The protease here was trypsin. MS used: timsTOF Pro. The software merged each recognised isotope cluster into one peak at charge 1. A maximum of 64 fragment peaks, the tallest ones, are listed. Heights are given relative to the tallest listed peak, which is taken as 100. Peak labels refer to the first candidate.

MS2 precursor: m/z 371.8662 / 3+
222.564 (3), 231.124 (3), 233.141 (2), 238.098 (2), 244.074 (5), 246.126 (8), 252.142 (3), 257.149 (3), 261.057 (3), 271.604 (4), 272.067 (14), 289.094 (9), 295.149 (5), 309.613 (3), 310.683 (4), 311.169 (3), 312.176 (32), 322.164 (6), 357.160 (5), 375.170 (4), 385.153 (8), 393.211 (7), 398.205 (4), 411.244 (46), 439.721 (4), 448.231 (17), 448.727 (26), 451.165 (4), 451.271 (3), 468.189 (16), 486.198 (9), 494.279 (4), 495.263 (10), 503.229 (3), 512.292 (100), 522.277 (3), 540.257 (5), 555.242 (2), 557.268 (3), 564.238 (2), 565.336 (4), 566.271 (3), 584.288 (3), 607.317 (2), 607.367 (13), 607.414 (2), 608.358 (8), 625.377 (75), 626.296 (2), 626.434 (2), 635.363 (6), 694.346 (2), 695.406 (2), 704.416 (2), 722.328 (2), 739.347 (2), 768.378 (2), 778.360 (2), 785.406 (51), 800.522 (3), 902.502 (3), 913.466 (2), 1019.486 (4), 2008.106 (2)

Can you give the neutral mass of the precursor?
Result 1112.577 Da; calc: (m/z − 1.00728) × 3.

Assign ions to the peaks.
312.176 -> y2 +HR, 411.244 -> y3 +V, 512.292 -> y4 +T, 625.377 -> y5 +L, 785.406 -> y6 +C(+57.02), 393.211 -> y6++, 913.466 -> y7 +Q, 295.149 -> y2-NH3, 494.279 -> y4-H2O, 495.263 -> y4-NH3, 607.367 -> y5-H2O, 768.378 -> y6-NH3, 448.231 -> y7-H2O++, 448.727 -> y7-NH3++, 311.169 -> b3-H2O, 584.288 -> b5-H2O, 289.094 -> internal QC(+57.02), 357.160 -> internal C(+57.02)LT-H2O, 375.170 -> internal C(+57.02)LT, 503.229 -> internal QC(+57.02)LT

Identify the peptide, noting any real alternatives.
SIQC(+57.02)LTVHR (firm)

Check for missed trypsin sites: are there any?
There are none.

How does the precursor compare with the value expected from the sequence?
The theoretical m/z is 371.8660, which gives an error of +0.6 ppm.